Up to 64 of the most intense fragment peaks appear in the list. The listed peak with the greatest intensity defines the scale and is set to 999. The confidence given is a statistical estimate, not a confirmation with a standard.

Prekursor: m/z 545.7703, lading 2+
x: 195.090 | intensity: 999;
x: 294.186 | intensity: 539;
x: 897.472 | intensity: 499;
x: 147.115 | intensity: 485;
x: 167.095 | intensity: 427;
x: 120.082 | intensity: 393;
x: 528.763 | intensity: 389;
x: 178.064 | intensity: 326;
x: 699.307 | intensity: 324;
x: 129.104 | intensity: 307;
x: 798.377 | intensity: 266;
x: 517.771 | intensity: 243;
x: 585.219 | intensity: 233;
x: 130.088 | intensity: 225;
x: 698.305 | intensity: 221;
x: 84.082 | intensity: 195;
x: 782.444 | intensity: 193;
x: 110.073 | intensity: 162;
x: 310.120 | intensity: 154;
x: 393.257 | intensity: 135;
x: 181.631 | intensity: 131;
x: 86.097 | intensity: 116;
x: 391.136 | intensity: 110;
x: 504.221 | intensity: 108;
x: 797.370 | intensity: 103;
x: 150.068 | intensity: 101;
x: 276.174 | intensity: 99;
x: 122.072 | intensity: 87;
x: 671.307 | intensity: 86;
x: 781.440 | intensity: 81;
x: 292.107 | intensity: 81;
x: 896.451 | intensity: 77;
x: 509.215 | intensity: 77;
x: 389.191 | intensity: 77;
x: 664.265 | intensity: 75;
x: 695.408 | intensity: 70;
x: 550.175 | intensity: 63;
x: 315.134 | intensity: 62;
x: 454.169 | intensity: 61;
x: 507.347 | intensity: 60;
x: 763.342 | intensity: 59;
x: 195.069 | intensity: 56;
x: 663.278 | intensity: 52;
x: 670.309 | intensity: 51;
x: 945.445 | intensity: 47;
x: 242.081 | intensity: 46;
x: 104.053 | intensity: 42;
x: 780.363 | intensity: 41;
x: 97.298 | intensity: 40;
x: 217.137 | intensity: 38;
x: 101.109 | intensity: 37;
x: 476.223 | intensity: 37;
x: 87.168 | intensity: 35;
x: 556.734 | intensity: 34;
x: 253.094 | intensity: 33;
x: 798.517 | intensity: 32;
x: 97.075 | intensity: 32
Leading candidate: GHDSGMIVFK (confidence 99%)
Elemental formula: C48H75N13O14S
Monoisotopic mass: 1089.5277 Da
Mass error: -1.5 ppm
Bond coverage: 7 of 9
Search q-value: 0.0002
Precursor neutral mass: 1089.526 Da
Peptide ends: one end was not made by the enzyme
Order not fixed by the main ion series: G1-H2, S4-G5
Fragment ions: 84.08 = Imm-K-NH3; 86.10 = Imm-L/I; 101.11 = Imm-K; 104.05 = Imm-M; 110.07 = Imm-H; 120.08 = Imm-F; 129.10 = y1-H2O; 130.09 = y1-NH3; 147.12 = y1; 167.10 = a2; 195.09 = b2; 276.17 = y2-H2O; 292.11 = b3-H2O; 294.19 = y2; 310.12 = b3; 389.19 = int(SGMI); 391.14 = int(DSGM); 393.26 = y3; 454.17 = b5; 585.22 = b6; 670.31 = a7; 698.31 = b7; 781.44 = y7; 797.37 = b8

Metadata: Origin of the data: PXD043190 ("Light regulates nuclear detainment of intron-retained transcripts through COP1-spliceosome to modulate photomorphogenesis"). The sample was taken from Arabidopsis thaliana. Sample conditions: genotype: DCS2 overexpression (YFP tag); treatment: immunoprecipitation bait DCS2 (YFP tag). The enzyme used for digestion was trypsin. Fragmentation: HCD; instrument: Orbitrap Fusion.